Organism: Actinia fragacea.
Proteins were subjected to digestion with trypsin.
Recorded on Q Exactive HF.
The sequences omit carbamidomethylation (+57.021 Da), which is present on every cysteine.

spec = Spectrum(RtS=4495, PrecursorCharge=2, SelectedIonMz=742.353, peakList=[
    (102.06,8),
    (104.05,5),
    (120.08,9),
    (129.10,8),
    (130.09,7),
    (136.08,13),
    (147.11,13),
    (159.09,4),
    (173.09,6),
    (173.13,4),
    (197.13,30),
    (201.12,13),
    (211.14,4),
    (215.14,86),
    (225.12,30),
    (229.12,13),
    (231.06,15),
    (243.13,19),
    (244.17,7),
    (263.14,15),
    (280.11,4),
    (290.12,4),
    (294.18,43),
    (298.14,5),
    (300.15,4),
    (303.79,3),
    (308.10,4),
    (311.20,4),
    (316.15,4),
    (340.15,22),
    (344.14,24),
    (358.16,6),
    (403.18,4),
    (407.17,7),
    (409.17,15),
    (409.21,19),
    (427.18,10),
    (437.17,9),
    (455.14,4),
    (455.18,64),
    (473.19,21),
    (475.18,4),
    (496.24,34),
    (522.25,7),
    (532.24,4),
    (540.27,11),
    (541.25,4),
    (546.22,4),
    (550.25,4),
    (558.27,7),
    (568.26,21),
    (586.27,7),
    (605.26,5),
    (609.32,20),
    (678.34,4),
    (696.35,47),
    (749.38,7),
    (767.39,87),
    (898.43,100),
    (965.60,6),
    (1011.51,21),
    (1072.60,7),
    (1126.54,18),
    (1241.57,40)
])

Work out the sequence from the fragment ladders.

The precursor's neutral mass is 1482.691 Da, given m/z 742.353 and charge 2+.

Series: y; read from: C-terminus; start: water plus a proton (19.018):
y1 147.11: +128.09 = K
y2 294.18: +147.07 = F
y3 409.21: +115.03 = D
y4 496.24: +87.03 = S
y5 609.32: +113.08 = L/I
y6 696.35: +87.03 = S
y7 767.39: +71.04 = A
y8 898.43: +131.04 = M
y9 1011.51: +113.08 = L/I
y10 1126.54: +115.03 = D
y11 1241.57: +115.03 = D
Remainder from the last y ion to MH+: 242.13 = a gap that fits E + L/I, or K + N (order open)

b-ion ladder, read starting at the N-terminus, from a single proton (1.007):
b2 243.13: +242.12 = a gap that fits E + L/I, or K + N (order open)
b3 358.16: +115.03 = D
b4 473.19: +115.03 = D
b5 586.27: +113.08 = L/I

Putting the steps together: <242.12>DDLMASLSDFK. This is not a full sequence. Any L could be I.

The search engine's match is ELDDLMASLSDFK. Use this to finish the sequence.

EL weighs 242.127, for the gap of 242.12.
Whole peptide: calculated 1482.691 Da, measured 1482.691.

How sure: secure
Interpreted peaks:
y1 147.11
y2 294.18
y3 409.21
y4 496.24
y5 609.32
y6 696.35
y7 767.39
y8 898.43
y9 1011.51
y10 1126.54
y11 1241.57
b2 243.13
b3 358.16
b4 473.19
b5 586.27
y1-H2O 129.10
y1-NH3 130.09
y6-H2O 678.34
y7-H2O 749.38
b2-H2O 225.12
b3-H2O 340.15
b4-H2O 455.18
b5-H2O 568.26
a1 102.06
a2 215.14
a5 558.27
internal SL-CO 173.13
internal SL 201.12
internal LD 229.12
internal DD 231.06
internal MAS 290.12
internal LSD-H2O 298.14
internal LSD 316.15
internal LDD 344.14
internal SLSD 403.18
internal DDLM 475.18
Imm-M 104.05
Imm-F 120.08